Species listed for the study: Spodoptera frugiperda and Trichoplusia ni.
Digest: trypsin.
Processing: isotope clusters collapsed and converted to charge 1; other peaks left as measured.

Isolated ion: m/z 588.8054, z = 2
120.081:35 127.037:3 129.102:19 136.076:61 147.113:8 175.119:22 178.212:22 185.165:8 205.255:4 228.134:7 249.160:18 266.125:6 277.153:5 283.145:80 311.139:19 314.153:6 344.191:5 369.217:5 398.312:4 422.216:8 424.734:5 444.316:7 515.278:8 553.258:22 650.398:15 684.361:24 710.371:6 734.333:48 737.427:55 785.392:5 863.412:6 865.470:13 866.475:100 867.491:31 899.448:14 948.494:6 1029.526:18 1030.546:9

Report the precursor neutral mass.
1175.596 Da, the result of (m/z minus 1.00728) times 2.

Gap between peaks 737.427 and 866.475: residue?
For a gap of 129.048, the match is glutamate (E), with residue mass 129.043.

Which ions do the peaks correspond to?
175.119 y1 +R | 650.398 y5 | 737.427 y6 +S | 369.217 y6++ | 866.475 y7 +E | 1029.526 y8 +Y | 515.278 y8++ | 311.139 b2 +FY | 424.734 y7-H2O++ | 283.145 a2 | 120.081 imm F | 136.076 imm Y

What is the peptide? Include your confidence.
FYESTFVKR
Confidence: 98%